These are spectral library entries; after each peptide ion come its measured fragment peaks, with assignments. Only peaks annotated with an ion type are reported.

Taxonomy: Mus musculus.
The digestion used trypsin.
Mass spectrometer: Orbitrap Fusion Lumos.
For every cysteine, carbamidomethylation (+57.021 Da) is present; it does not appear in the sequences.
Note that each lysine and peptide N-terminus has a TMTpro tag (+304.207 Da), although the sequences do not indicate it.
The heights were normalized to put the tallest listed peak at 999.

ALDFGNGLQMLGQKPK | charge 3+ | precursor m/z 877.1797
101.071 277 immonium Q
104.053 108 immonium M
120.081 424 immonium F
305.216 459 tag ion
348.258 144 a1
376.253 489 b1
451.321 320 y1
489.336 169 b2
490.844 74 y3 2+
548.375 999 y2
583.381 91 y5 2+
604.365 602 b3
618.391 79 int. GQK
751.431 188 b4
808.451 191 b5
922.486 166 b6
1165.771 153 y5
1278.846 76 y6
Certainty: 0.90

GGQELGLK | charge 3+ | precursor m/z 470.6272
101.071 89 immonium Q
102.055 307 immonium E
143.118 130 int. LG-CO
171.115 35 int. LG
305.216 150 tag ion
362.239 119 b1
391.261 25 a2
419.259 320 b2
451.322 999 y1
519.324 140 a3
547.318 639 b3
564.412 151 y2
621.430 436 y3
648.365 241 a4
659.340 57 b4-NH3
676.360 915 b4
734.518 40 y4
789.444 35 b5
846.471 114 b6
Certainty: 0.99

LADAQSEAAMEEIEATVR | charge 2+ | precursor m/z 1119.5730
158.093 100 y1-NH3
173.130 77 int. TV-CO
175.120 705 y1
201.124 58 int. TV
257.162 97 y2-NH3
259.094 78 int. EE
274.189 74 y2
305.216 555 tag ion
375.238 120 y3
390.305 516 a1
418.301 934 b1
446.274 752 y4
489.338 353 b2
575.313 131 y5
604.366 999 b3
647.404 73 a4
675.404 270 b4
688.402 468 y6
775.469 97 a5
803.462 338 b5
817.451 321 y7
890.497 105 b6
946.490 126 y8
1001.521 61 b7-H2O
1019.540 176 b7
1077.537 152 y9
1090.577 202 b8
1148.572 159 y10
1161.605 169 b9
1162.615 170 b9 M+1
1219.611 329 y11
1220.613 428 y11 M+1
1435.689 171 y13
Certainty: 0.99

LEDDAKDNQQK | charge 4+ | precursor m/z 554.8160
101.071 151 immonium Q
102.055 122 immonium E
230.079 72 int. DN
231.062 143 int. DD
281.681 102 y2-NH3 2+
305.216 999 tag ion
342.095 83 int. EDD-H2O
360.103 35 int. EDD
390.306 114 a1
418.230 42 y9 4+
418.301 739 b1
451.322 980 y1
504.350 49 int. AK
519.350 46 a2
547.343 417 b2
548.339 194 int. KD
561.371 88 y2-H2O
562.355 255 y2-NH3
579.380 338 y2
619.375 95 int. DAK
631.872 68 b6-H2O 2+
640.874 313 b6 2+
644.364 38 b3-H2O
662.372 411 b3
690.414 107 y3-NH3
698.384 245 b7 2+
707.437 62 y3
749.403 44 a4
755.411 73 b8 2+
759.383 152 b4-H2O
777.399 791 b4
Certainty: 0.99